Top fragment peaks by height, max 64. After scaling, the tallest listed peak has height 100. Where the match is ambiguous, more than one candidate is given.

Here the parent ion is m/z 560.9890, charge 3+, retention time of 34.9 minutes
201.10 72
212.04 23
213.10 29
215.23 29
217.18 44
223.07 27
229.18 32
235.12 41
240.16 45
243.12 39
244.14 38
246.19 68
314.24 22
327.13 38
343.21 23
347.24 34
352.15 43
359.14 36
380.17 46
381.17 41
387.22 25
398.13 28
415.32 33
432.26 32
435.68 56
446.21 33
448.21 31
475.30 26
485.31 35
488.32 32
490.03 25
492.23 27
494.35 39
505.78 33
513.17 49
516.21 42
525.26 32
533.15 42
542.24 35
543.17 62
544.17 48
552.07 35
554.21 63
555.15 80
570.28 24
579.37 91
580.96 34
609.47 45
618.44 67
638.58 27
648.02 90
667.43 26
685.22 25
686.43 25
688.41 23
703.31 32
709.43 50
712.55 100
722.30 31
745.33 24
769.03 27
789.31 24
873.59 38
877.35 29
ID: GSIEHGLK(+70.04)TLEVTVK
Match probability: 85%
Modified residues: butyrylation on K8 | Chemical formula: C75H129N19O24 | Bonds covered: 11 of 14 | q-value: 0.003 | Protein: Small ribosomal subunit protein uS11 (rpsK, P04969)
Identified fragments: {"246.19": "y2", "347.24": "y3", "387.22": "b4", "446.21": "y4", "475.30": "y12+++", "494.35": "y8++", "554.21": "b10++", "555.15": "p-H2O+++", "579.37": "y10++", "618.44": "b11++", "648.02": "y11++", "688.41": "y6", "712.55": "y12++", "769.03": "y13++", "789.31": "y7"}

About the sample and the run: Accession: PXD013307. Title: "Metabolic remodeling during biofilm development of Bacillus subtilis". Sample organism: Bacillus subtilis subsp. subtilis NCIB 3610 = ATCC 6051 = DSM 10. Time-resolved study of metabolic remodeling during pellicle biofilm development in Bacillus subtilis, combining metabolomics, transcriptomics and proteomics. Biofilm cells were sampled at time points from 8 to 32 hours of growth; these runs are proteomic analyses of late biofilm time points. Sample details: strain: NCIB 3610; material: pellicle biofilm cells; time: 28 h. The proteins had been digested by trypsin. Peptide fragmentation: HCD. Low-resolution MS/MS; allow 0.5 m/z on fragment masses.